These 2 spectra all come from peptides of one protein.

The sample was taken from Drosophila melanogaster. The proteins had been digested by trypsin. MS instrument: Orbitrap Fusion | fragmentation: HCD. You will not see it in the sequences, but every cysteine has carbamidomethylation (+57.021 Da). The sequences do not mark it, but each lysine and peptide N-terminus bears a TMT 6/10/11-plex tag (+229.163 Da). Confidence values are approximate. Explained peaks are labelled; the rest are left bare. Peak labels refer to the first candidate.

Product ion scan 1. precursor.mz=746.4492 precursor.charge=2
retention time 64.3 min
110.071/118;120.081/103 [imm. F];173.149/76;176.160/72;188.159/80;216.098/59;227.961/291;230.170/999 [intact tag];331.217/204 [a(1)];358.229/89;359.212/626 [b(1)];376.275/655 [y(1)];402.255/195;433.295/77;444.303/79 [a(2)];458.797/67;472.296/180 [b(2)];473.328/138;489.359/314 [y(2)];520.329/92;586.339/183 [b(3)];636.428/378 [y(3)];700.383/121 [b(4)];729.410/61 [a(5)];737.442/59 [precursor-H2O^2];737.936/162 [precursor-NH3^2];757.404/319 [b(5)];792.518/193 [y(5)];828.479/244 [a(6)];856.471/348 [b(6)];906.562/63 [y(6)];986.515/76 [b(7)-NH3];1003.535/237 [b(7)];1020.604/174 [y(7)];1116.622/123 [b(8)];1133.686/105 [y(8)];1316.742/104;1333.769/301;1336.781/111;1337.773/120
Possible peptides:
1. Q[+0.9840]INNGVFIK	secure, 99%

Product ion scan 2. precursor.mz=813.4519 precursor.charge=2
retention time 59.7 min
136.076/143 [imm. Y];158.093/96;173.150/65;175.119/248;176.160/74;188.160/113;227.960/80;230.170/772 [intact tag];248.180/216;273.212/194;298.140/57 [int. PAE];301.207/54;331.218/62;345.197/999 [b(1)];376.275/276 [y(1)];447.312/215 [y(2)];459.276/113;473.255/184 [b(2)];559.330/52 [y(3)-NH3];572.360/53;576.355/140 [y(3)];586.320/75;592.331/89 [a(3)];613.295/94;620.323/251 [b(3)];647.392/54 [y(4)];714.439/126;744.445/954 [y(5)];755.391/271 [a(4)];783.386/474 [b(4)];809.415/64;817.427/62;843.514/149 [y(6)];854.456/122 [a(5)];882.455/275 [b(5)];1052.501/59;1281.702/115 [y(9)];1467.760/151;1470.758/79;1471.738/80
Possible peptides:
1. N[+0.9840]QFYVPAEAK	secure, 99%

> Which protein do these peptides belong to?
Large ribosomal subunit protein uL30 (RpL7, P32100).

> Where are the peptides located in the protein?
NQFYVPAEAK (82-91), QINNGVFIK (119-127).

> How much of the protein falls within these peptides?
covered=19; length=252 residues; coverage=8%